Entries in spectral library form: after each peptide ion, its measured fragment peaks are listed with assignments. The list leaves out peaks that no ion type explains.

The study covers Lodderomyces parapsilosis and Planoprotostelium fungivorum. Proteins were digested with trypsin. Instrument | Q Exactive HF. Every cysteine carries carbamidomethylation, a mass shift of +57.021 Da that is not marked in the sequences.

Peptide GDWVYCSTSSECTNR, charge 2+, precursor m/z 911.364
136.074 9 imm(Y)
159.092 100 imm(W)
175.119 5 y1
289.160 5 y2
302.110 6 internal DW
341.125 16 b3-H2O
359.136 24 b3
430.209 4 a4
458.203 6 b4
550.238 10 y4
853.341 7 y7
954.408 6 y8
1041.415 14 y9
1201.441 14 y10
1364.529 20 y11
Chance of being right: 99%

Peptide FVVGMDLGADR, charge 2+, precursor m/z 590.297
120.081 100 imm(F)
175.119 23 y1
219.149 61 a2
247.144 19 b2
418.204 8 y4
531.290 29 y5
646.314 8 y6
834.377 23 y8
933.440 25 y9
Chance of being right: 99%

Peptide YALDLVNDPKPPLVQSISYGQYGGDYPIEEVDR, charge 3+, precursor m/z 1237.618
136.075 78 imm(Y)
175.119 100 y1
186.087 10 internal GQ
201.123 17 internal SI
207.113 39 a2
223.108 16 internal SY-CO
226.155 50 internal PK
229.118 24 internal LD
235.107 72 b2
251.102 11 internal SY
290.146 20 y2
300.155 30 internal ALD
308.196 24 internal PPL
328.188 16 internal DLV
341.182 10 internal DPK
342.202 14 internal LDL
348.191 17 b3
349.151 18 internal YGQ
389.214 31 y3
393.140 10 internal YGGD
407.264 39 internal PPLV
413.238 19 internal ALDL
463.218 82 b4
518.255 41 y4
535.322 35 internal PPLVQ
548.310 23 a5
576.302 28 b5
622.355 19 internal PPLVQS
632.414 20 internal PKPPLV
647.297 20 y5
675.373 16 b6
857.437 100 y7
904.443 19 b8
1020.500 93 y8
1192.542 22 y10
1249.573 74 y11
1412.623 43 y12
1597.716 36 y14
1760.774 13 y15
1847.795 23 y16
Chance of being right: 99%